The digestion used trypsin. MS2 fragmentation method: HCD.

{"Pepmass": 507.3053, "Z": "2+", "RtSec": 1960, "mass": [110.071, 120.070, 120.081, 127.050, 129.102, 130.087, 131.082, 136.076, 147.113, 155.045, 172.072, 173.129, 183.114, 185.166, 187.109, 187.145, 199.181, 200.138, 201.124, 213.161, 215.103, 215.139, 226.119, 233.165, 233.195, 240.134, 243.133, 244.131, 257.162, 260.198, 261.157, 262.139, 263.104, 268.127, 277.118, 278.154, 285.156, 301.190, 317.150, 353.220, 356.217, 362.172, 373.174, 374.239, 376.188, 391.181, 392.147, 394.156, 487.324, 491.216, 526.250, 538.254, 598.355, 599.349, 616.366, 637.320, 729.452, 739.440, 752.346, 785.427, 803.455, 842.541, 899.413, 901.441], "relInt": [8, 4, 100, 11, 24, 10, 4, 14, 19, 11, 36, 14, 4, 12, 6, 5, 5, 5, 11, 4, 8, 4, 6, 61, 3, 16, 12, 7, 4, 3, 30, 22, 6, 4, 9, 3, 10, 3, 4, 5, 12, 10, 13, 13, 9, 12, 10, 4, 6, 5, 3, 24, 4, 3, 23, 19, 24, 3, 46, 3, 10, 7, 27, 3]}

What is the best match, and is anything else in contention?
GNILEIINK (confident)

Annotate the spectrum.
y1-H2O = 129.102 | y1-NH3 = 130.087 | y1 = 147.113 | b2-NH3 = 155.045 | b2 = 172.072 | y2-NH3 = 244.131 | a3 = 257.162 | y2 = 261.157 | b3-NH3 = 268.127 | b3 = 285.156 | internal-ILE = 356.217 | y3 = 374.239 | y4 = 487.324 | y5-H2O = 598.355 | y5-NH3 = 599.349 | y5 = 616.366 | y6 = 729.452 | y7 = 842.541

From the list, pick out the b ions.
b2 and b3.

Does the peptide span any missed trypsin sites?
Missed cleavages: none.